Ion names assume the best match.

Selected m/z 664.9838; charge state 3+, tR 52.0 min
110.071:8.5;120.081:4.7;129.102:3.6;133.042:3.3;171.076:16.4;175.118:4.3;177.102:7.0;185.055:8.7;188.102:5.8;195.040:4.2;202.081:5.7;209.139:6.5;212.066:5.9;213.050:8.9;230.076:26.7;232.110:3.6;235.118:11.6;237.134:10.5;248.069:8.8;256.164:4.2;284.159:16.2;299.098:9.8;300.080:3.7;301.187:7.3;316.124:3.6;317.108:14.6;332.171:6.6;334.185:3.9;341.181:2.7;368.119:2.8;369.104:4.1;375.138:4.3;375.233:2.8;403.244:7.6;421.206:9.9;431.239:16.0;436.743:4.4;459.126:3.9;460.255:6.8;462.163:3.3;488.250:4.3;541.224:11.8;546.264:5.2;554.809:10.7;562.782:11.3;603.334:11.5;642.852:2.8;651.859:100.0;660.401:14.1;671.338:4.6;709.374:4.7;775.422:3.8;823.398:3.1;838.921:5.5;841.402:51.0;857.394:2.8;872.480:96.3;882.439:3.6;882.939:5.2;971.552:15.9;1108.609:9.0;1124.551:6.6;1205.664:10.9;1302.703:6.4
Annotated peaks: 651.86 y12++ | 872.48 y8 | 230.08 b2 | 431.24 int(PPHV) | 971.55 y9 | 317.11 b3 | 660.40 y6 | 235.12 int(PH) | 603.33 y11++ | 1205.66 y11 | 554.81 y10++ | 237.13 int(HV) | 299.10 b3-H2O | 1108.61 y10 | 213.05 b2-NH3 | 248.07 int(SC[Carbamidomethyl]) | 110.07 imm. H | 332.17 int(PPH) | 209.14 int(HV-CO) | 1302.70 y12 | 212.07 b2-H2O | 202.08 a2 | 838.92 y15++ | 882.94 y16++ isotope | 546.26 int(PHVPN[Deamidated]) | 709.37 y13++ | 436.74 y8++ | 175.12 y1 | 334.19 int(PHV) | 459.13 b4-H2O | 775.42 y7 | 300.08 b3-NH3 | 882.44 y16++ | 462.16 int(SC[Carbamidomethyl]VD) | 133.04 imm. C(cam) | 642.85 y12-H2O++ | 375.23 y3
Putative IDs:
- DNSC[Carbamidomethyl]VDPPHVPN[Deamidated]ATIVTR, almost certain
Modifications: carbamidomethylation on C4 and deamidation on N12; Monoisotopic mass: 1991.9371 Da; Backbone bonds with an ion: 12 of 17; Observed mass: 1991.930 Da

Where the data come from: The peptides result from digestion with trypsin. Analysis was carried out on LTQ Orbitrap Velos.